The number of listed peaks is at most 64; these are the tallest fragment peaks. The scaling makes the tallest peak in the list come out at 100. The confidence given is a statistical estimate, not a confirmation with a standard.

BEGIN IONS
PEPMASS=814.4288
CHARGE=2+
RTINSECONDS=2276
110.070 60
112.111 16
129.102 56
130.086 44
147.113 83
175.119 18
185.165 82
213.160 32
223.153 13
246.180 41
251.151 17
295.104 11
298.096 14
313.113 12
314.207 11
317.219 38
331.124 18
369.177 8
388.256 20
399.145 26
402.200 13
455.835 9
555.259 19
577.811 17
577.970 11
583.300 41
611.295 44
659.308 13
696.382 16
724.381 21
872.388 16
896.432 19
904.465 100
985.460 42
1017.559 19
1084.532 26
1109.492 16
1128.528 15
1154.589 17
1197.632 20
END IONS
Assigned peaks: y1 +K 147.113 | y2 +V 246.180 | y3 +A 317.219 | y4 +A 388.256 | y10 904.465 | y11 +L 1017.559 | y12++ +H 577.811 | b2 +VI 213.160 | b3 +T 314.207 | b5 +C[Carbamidomethyl]H 611.295 | b6 +L 724.381 | b8 +GN[Deamidated] 896.432 | y1-H2O 129.102 | y1-NH3 130.086 | b11-H2O 1109.492 | b11-H2O++ 555.259 | a2 185.165 | a5 583.300 | a6 696.382 | int. HL-CO 223.153 | int. HL 251.151 | int. C[Carbamidomethyl]H 298.096 | int. TC[Carbamidomethyl]H 399.145 | immonium H 110.070
Match: VITC[Carbamidomethyl]HLGN[Deamidated]GSSLAAVK
Estimated confidence: 0.95
Could also be: n/a
Modifications: carbamidomethylation on C4 and deamidation on N8 | Precursor error: +1.9 ppm | Explained intensity: 76% | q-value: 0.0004 | Measured neutral mass: 1626.843 Da | Order not fixed by the main ion series: V1-I2, G7-N8, G9-L12

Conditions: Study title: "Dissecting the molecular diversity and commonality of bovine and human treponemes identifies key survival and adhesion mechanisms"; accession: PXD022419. Sample details: organism: Treponema pedis; material: cell pellet. Protease: trypsin. Instrument for these spectra: Q Exactive.